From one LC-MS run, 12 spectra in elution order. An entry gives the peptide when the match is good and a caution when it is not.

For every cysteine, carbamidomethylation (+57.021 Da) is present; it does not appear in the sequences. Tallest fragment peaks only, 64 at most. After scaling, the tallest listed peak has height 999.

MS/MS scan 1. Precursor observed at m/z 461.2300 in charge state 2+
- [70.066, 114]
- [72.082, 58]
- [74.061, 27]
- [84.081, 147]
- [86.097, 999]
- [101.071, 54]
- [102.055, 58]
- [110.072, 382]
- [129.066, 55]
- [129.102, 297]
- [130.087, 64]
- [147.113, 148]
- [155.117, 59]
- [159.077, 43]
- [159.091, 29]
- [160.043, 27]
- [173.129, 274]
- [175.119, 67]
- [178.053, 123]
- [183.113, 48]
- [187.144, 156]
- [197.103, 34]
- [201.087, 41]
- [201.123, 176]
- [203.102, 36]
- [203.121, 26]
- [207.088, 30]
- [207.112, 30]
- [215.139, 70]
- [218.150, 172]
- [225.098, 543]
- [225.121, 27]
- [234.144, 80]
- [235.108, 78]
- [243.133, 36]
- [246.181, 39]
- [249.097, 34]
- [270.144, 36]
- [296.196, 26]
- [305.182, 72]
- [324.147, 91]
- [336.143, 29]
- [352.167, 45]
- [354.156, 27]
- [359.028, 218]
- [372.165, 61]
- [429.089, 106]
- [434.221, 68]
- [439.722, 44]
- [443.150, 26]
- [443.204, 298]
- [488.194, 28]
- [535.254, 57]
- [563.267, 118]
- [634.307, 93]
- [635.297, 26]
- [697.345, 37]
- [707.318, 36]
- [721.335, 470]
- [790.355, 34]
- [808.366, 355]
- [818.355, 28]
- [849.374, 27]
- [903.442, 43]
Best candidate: LSSAEEASK
Reliability: 99%
Other possibilities: none
Chemical formula: C37H64N10O17 | Monoisotopic mass: 920.4451 Da | Bonds covered: 8 of 8 | Neutral mass: 920.445 Da
Marked peaks:
86.097: L/I immonium
721.335: y7
808.366: y8
129.102: y1-18
173.129: a2
201.123: b2
147.113: y1
84.081: K-17 immonium
563.267: y5
634.307: y6
234.144: y2
305.182: y3
434.221: y4
130.087: y1-17
102.055: E immonium
183.113: b2-18
352.167: y7-18(2+)
159.077: int(SA)
201.087: int(AE)
270.144: b3-18
790.355: y8-18

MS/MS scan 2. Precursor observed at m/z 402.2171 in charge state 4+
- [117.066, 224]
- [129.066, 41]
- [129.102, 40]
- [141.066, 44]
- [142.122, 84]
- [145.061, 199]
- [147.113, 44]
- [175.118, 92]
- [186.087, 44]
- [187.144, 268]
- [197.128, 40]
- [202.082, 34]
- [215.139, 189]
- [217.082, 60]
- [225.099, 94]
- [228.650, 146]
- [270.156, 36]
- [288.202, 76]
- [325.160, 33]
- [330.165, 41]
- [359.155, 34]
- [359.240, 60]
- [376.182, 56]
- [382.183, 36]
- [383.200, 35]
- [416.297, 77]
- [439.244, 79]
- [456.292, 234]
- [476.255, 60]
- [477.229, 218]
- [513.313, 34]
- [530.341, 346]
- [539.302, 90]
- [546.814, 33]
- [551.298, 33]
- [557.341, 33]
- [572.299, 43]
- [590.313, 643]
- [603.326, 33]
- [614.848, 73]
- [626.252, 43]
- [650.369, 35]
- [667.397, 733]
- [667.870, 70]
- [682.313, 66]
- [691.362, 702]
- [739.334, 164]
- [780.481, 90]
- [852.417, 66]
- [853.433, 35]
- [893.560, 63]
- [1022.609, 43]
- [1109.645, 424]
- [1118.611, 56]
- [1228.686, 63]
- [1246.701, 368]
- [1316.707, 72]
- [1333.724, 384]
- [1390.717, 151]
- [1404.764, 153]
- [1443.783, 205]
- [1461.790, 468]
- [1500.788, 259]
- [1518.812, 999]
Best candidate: SGGASHSELIHNLRK
Reliability: 99%
Other possibilities: none
Chemical formula: C67H112N24O22 | Monoisotopic mass: 1604.8383 Da | Bonds covered: 13 of 14 | Neutral mass: 1604.839 Da
Marked peaks:
1518.812: y14
667.397: y5
1461.790: y13
1109.645: y9
1333.724: y11
1246.701: y10
530.341: y4
1500.788: y14-18
117.066: a2
1443.783: y13-18
145.061: b2
1404.764: y12
225.099: int(SH)
780.481: y6
416.297: y3
614.848: y10-18(2+)
1316.707: y11-17
893.560: y7
1228.686: y10-18
217.082: int(SE)
186.087: int(GGA)
147.113: y1
1022.609: y8
129.066: int(GA)
330.165: int(SEL)
129.102: y1-18
650.369: y5-17
513.313: y4-17
202.082: b3
546.814: y9-17(2+)

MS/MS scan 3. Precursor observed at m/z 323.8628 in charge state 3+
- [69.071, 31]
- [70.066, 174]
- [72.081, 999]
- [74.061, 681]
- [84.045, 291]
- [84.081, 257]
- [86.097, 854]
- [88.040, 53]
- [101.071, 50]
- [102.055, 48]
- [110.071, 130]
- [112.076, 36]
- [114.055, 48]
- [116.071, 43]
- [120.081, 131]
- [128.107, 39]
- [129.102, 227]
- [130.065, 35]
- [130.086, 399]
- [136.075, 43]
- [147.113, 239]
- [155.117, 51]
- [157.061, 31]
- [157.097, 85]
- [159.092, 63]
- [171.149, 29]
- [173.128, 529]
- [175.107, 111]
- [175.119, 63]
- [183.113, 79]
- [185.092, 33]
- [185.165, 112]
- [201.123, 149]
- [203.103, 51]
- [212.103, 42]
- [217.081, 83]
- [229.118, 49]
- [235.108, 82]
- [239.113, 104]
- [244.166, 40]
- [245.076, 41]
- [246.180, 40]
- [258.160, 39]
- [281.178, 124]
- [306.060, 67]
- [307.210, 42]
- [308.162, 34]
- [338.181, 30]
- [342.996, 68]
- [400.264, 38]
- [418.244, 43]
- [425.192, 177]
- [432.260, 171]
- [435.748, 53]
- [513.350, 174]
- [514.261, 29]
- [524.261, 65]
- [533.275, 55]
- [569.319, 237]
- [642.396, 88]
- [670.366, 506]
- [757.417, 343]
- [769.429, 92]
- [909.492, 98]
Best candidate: VIDELRPK
Reliability: 99%
Other possibilities: none
Chemical formula: C43H76N12O13 | Monoisotopic mass: 968.5655 Da | Bonds covered: 7 of 7 | Neutral mass: 968.567 Da
Marked peaks:
72.081: V immonium
86.097: L/I immonium
74.061: y1(2+)
130.086: y1-17
757.417: y6
84.045: E-18 immonium
84.081: K-17 immonium
147.113: y1
129.102: y1-18
70.066: P immonium
513.350: y4
201.123: int(ID-28)
185.165: a2
642.396: y5
217.081: int(DE-28)
88.040: D immonium
435.748: y7(2+)
229.118: int(ID)
102.055: E immonium
245.076: int(DE)
244.166: y2
400.264: y3
514.261: int(DELR)

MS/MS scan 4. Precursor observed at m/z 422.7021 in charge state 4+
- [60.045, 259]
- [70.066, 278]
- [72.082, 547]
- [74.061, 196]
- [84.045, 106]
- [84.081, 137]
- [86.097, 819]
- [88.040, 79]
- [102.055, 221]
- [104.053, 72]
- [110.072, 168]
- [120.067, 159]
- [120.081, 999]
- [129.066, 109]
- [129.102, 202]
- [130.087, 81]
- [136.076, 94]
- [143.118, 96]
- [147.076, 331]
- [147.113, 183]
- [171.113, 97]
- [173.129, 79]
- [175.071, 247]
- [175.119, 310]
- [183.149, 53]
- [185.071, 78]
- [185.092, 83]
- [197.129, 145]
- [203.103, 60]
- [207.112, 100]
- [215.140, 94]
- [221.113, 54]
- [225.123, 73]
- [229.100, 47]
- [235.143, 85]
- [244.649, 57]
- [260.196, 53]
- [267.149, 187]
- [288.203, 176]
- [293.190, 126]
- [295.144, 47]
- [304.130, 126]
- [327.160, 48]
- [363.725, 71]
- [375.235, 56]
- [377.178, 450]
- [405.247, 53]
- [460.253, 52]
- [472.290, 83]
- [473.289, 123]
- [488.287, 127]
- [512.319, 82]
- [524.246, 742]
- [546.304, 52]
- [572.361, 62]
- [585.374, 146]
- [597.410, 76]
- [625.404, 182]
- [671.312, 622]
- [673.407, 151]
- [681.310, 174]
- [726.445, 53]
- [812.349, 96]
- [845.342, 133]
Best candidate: HSFATHMLESSGDLR
Reliability: 90%
Other possibilities: none
Chemical formula: C71H110N22O24S | Monoisotopic mass: 1686.7784 Da | Bonds covered: 5 of 14 | Neutral mass: 1686.779 Da
Marked peaks:
120.081: F immonium
86.097: L/I immonium
175.119: y1
60.045: S immonium
102.055: E immonium
74.061: T immonium
288.203: y2
681.310: b6
110.072: H immonium
84.045: E-18 immonium
812.349: b7
88.040: D immonium
104.053: M immonium
460.253: y4

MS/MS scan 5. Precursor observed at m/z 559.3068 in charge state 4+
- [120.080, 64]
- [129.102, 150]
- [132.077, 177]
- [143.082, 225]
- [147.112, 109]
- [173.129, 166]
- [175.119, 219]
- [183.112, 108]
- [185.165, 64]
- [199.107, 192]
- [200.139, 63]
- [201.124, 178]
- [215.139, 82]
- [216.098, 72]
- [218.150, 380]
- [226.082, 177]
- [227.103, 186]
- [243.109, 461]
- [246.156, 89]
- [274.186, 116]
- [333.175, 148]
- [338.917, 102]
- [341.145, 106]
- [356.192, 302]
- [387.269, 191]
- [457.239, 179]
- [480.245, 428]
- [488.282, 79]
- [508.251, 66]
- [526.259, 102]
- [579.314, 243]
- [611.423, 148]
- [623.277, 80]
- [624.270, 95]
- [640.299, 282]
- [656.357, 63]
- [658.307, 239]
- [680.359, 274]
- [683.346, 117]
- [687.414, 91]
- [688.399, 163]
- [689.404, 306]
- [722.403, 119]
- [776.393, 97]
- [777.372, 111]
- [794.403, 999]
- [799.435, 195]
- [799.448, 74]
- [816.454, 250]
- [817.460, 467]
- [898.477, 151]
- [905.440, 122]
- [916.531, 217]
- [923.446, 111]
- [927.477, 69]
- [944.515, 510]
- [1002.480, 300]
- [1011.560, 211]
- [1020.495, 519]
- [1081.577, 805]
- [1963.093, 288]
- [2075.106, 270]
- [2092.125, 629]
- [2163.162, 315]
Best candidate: AAESRPAPFLIHQESNVIVR
Reliability: 99%
Other possibilities: none
Chemical formula: C99H160N30O29 | Monoisotopic mass: 2233.1967 Da | Bonds covered: 11 of 19 | Neutral mass: 2233.198 Da
Marked peaks:
1081.577: y9
2092.125: y18
944.515: y8
2163.162: y19
1963.093: y17
2075.106: y18-17
816.454: y7
143.082: b2
175.119: y1
799.435: y7-17
387.269: y3
333.175: b7-18(2+)
683.346: b7
274.186: y2
341.145: b4-18
687.414: y6
508.251: int(IHQE)
120.080: F immonium

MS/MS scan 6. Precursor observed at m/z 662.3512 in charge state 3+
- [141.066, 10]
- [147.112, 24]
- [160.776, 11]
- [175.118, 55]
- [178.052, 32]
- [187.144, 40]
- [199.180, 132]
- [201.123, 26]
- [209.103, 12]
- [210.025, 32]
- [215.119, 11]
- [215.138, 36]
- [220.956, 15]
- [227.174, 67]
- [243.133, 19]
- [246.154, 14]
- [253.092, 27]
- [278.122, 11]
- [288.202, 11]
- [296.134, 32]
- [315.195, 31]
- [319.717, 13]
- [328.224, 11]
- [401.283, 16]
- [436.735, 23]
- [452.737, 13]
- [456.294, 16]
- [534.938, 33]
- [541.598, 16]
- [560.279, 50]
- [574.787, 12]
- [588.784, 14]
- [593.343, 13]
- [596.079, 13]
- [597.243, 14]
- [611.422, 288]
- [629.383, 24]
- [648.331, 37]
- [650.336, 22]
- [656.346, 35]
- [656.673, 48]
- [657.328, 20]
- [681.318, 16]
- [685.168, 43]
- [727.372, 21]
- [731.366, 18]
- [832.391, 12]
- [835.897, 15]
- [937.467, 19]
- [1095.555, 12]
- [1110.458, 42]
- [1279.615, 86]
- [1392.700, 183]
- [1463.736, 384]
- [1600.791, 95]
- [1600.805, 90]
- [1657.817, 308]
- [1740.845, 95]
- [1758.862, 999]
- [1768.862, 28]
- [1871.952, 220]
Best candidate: ILTGHALMFEQDRLQGR
Reliability: 99%
Other possibilities: none
Chemical formula: C86H141N27O25S | Monoisotopic mass: 1984.0313 Da | Bonds covered: 11 of 16 | Neutral mass: 1984.032 Da
Marked peaks:
1758.862: y15
1463.736: y12
1657.817: y14
1871.952: y16
1392.700: y11
199.180: a2
1740.845: y15-18
1600.805: y13
1279.615: y10
227.174: b2
175.118: y1
656.673: parent-17(3+)
187.144: int(LT-28)
215.138: int(LT)
656.346: parent-18(3+)
296.134: int(TGH)
315.195: y5(2+)
629.383: y5
436.735: y7(2+)
727.372: y6-17
593.343: b6
1095.555: b10-18
574.787: y9(2+)
209.103: int(HA)
278.122: int(TGH-18)
328.224: b3

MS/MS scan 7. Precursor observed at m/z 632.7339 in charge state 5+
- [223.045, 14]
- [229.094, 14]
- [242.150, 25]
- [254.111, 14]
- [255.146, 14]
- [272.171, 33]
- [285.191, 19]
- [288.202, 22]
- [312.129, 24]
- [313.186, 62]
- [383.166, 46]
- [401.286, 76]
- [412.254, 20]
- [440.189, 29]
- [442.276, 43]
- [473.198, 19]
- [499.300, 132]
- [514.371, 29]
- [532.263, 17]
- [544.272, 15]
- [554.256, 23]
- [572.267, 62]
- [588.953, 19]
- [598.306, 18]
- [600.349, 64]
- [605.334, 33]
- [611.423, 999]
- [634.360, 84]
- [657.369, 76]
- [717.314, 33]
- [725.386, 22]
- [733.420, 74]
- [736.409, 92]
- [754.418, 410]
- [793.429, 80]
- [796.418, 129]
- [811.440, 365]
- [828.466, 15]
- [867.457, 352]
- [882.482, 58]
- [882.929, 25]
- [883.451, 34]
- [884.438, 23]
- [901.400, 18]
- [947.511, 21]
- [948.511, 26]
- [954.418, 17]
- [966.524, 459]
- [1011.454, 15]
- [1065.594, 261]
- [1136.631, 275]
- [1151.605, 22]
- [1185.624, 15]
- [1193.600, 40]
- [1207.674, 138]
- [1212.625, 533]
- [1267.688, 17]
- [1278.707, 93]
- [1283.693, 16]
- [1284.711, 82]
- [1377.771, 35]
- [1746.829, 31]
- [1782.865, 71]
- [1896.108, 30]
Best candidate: [Acetyl]-AASKPVEAAVVAAAVPSSGSGVGGGGTAGPGTGGLPR
Reliability: 90%
Other possibilities: none
Chemical formula: C134H223N41O47 | Monoisotopic mass: 3158.6320 Da | Bonds covered: 17 of 36 | Neutral mass: 3158.633 Da
Marked peaks:
966.524: b10
754.418: y8
811.440: y9
867.457: b9
1136.631: b12
1065.594: b11
1207.674: b13
499.300: y5
796.418: b8
1278.707: b14
736.409: y8-18
793.429: y9-18
657.369: y7
1782.865: y22
600.349: y6
313.186: int(SKP)
882.482: y10
442.276: y4
1193.600: y15-18
1377.771: b15
272.171: y2
948.511: b10-18
242.150: int(AAV)
882.929: y22-18(2+)
725.386: b7
412.254: int(SKPV)
473.198: int(PSSGSG)
254.111: b3-18
255.146: y2-17
229.094: int(GGGG)

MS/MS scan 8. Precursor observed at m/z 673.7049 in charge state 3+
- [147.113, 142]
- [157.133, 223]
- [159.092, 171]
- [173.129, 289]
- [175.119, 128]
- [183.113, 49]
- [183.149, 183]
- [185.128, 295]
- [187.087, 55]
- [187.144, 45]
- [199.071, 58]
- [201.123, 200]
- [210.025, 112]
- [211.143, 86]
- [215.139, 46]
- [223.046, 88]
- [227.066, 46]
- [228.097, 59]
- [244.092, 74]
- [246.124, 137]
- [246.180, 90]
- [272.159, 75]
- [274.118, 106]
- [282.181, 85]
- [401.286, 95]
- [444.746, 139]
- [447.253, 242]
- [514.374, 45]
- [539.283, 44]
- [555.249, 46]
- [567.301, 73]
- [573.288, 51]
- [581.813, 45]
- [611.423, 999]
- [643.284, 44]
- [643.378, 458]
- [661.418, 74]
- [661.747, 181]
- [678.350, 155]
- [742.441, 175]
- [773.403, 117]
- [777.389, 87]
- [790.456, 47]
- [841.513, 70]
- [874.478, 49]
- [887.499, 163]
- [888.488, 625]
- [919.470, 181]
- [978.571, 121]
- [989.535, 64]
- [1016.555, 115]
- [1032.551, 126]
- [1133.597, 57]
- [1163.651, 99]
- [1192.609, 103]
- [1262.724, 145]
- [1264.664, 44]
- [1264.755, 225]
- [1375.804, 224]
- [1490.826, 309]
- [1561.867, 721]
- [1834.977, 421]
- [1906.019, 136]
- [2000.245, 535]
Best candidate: IASWADLVNAHVVPGSGVVK
Reliability: 50%
Other possibilities: IASWADIVNAHVVPGSGVVK - 50%
Neutral mass: 2018.093 Da
Marked peaks, assuming the first:
1561.867: y16
643.378: y7
1834.977: y18
1490.826: y15
185.128: b2
173.129: y3(2+)
1375.804: y14
157.133: a2
742.441: y8
159.092: W immonium
1262.724: y13
147.113: y1
246.124: int(SW-28)
1906.019: y19
978.571: y10
274.118: int(SW)
1163.651: y12
246.180: y2
272.159: b3
841.513: y9
874.478: y17(2+)

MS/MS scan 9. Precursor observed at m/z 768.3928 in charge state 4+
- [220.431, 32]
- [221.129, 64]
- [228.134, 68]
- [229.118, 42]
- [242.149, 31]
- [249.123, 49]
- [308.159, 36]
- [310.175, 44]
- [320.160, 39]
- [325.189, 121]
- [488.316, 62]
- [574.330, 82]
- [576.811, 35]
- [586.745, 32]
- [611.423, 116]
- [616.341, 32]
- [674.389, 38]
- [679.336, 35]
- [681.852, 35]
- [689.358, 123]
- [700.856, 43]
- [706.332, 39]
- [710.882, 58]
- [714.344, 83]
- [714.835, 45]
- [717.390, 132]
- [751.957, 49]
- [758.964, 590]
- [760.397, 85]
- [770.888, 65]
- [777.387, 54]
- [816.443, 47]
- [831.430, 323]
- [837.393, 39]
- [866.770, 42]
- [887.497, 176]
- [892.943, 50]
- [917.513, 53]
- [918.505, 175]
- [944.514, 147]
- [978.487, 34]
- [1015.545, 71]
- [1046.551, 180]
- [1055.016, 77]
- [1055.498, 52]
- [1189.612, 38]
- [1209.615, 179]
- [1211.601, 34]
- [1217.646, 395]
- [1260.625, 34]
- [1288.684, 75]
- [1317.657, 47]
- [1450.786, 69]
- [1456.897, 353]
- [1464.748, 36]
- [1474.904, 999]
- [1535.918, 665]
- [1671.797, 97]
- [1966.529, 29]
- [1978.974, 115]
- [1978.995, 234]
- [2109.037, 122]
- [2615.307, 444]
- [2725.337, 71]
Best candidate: QVVEPGAPALHAIADHFGANMIAADGTLQR
Reliability: 90%
Other possibilities: none
Chemical formula: C134H212N40O41S | Monoisotopic mass: 3069.5454 Da | Bonds covered: 10 of 29 | Neutral mass: 3069.542 Da
Marked peaks:
2615.307: y26
831.430: y8
944.514: y9
689.358: y6
2109.037: y20
1978.974: b20-17
760.397: y7
574.330: y5
1055.016: y20(2+)
228.134: b2
1317.657: y13
310.175: b3-17
576.811: b12-18(2+)
1260.625: y12

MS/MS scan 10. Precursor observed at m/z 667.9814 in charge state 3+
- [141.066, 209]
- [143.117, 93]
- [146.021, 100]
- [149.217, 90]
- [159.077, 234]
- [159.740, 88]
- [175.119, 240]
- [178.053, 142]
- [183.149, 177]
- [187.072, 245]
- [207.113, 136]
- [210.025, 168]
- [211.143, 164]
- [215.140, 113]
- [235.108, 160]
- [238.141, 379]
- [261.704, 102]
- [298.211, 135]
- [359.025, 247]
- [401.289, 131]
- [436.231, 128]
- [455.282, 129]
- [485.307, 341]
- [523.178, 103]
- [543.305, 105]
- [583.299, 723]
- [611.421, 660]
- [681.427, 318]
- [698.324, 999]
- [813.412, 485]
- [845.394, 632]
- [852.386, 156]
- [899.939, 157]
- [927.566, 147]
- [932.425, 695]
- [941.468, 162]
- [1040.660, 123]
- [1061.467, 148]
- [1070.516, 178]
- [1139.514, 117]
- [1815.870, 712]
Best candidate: GELDRIEQESFDFFNR
Reliability: 99%
Other possibilities: none
Chemical formula: C88H128N24O30 | Monoisotopic mass: 2000.9228 Da | Bonds covered: 9 of 15 | Neutral mass: 2000.922 Da
Marked peaks:
698.324: y5
583.299: y4
1815.870: y14
932.425: y7
845.394: y6
813.412: b7
187.072: b2
175.119: y1
159.077: a2
1070.516: b9
941.468: b8
235.108: int(SF)
1061.467: y8
207.113: int(SF-28)
436.231: y3

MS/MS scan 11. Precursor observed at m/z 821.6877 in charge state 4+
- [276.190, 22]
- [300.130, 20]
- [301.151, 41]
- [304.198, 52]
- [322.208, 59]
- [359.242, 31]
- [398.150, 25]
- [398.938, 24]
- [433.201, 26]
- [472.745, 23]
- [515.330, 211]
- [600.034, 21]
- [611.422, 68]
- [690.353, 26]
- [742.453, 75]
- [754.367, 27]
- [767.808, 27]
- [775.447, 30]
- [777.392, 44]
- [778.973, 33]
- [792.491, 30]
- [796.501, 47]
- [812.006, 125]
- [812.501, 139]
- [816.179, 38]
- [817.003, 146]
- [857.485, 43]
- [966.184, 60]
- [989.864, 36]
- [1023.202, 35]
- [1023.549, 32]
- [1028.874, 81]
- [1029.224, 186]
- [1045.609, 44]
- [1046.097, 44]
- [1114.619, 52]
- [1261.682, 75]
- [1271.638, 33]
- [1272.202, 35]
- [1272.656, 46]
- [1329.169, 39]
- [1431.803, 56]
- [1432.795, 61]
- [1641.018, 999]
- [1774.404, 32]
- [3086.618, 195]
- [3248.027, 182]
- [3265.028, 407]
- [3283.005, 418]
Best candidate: AQTAQNQHNNSPIVLVHGLFGSLDNLGVLAR
Reliability: 90%
Other possibilities: none
Chemical formula: C143H231N45O44 | Monoisotopic mass: 3282.7222 Da | Bonds covered: 10 of 30 | Neutral mass: 3282.722 Da
Marked peaks:
515.330: y5
1028.874: y29(3+)
1261.682: y12
742.453: y7
1432.795: y14 iso1
1431.803: y14
1114.619: y11
1045.609: y20(2+)
857.485: y8
301.151: b3
1271.638: b24(2+)
359.242: y3

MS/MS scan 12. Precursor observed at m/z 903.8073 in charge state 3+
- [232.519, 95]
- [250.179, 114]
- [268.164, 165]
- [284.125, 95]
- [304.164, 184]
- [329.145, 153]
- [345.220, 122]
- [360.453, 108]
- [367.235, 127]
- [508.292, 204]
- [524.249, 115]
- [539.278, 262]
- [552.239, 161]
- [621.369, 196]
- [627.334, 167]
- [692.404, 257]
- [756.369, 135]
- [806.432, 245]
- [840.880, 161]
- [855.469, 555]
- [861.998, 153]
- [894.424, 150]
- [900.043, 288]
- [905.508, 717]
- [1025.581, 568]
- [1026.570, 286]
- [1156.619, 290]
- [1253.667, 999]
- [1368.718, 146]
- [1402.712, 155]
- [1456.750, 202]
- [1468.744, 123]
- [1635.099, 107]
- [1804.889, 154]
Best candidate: AAGEPLPAVVPAGPDNPMGLYALYIGR
Reliability: 90%
Other possibilities: none
Chemical formula: C124H193N31O35S | Monoisotopic mass: 2708.3996 Da | Bonds covered: 12 of 26 | Neutral mass: 2708.400 Da
Marked peaks:
1253.667: y11
905.508: b10
1025.581: y9
855.469: y7
1156.619: y10
539.278: b6
692.404: y6
806.432: b9
508.292: y4
1456.750: b16
621.369: y5
627.334: y11(2+)
268.164: int(PAV)
552.239: int(PAGPDN)
1804.889: y17
329.145: b4
367.235: int(PAVV)
345.220: y3
284.125: int(GEP)

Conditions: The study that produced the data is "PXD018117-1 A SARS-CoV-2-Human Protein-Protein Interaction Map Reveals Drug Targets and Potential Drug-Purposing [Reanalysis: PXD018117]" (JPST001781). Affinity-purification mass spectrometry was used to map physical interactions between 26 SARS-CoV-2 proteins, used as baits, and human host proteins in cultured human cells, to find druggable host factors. Proteolysis: trypsin. Tandem mass spectra were obtained on Q Exactive Plus.